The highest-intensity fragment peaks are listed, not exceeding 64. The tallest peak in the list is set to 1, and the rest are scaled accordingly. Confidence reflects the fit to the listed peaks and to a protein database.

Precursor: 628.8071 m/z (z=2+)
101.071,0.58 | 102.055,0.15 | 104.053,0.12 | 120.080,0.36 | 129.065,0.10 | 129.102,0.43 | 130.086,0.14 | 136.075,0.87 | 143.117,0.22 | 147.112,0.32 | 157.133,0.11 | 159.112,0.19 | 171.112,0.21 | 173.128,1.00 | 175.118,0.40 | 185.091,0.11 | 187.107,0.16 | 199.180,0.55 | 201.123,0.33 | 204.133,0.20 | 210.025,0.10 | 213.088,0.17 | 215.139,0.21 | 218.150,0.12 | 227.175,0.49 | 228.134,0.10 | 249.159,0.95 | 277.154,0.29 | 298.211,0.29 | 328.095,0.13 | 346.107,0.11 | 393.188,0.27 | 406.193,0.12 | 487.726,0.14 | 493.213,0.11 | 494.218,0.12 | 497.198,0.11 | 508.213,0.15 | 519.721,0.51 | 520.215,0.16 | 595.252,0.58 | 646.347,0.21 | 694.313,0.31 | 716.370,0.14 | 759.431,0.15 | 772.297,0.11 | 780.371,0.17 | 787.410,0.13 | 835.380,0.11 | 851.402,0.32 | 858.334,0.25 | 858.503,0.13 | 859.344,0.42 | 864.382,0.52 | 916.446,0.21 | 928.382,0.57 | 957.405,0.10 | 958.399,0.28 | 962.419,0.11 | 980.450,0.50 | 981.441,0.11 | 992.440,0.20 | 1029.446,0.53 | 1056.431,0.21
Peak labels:
y1+: 147.112
y2+: 204.133
y7+: 780.371
y8+: 851.402
y9+: 980.450
b2+: 277.154
b3+: 406.193
y1-H2O+: 129.102
y1-NH3+: 130.086
y2-NH3+: 187.107
y7-CH4SO+: 716.370
y8-CH4SO+: 787.410
y9-CH4SO+: 916.446
a2+: 249.159
int(GLG): 228.134
imm Q: 101.071
imm E: 102.055
imm M: 104.053
imm Y: 136.075
Plausible peptides:
  LYEAMQM[+15.9949]GLGK (0.55)
  LYEAM[+15.9949]QMGLGK (0.45)
Observed mass: 1255.600 Da
Probably mixed in: ILAVSYDSC[+57.0215]AR, 2+, precursor 627.81. Ions: y1+ 175.118, b2+ 227.175, b3+ 298.211, y4+ 493.213, y7+ 858.334, y8+ 957.405

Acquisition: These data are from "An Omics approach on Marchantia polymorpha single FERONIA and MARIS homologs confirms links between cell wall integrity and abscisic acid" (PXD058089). The sample is from Marchantia polymorpha. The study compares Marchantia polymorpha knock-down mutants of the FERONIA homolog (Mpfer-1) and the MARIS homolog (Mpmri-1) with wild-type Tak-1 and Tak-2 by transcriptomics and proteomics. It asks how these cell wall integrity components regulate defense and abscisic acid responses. For digestion, trypsin was used. Recorded with HCD fragmentation (instrument: Q Exactive Plus).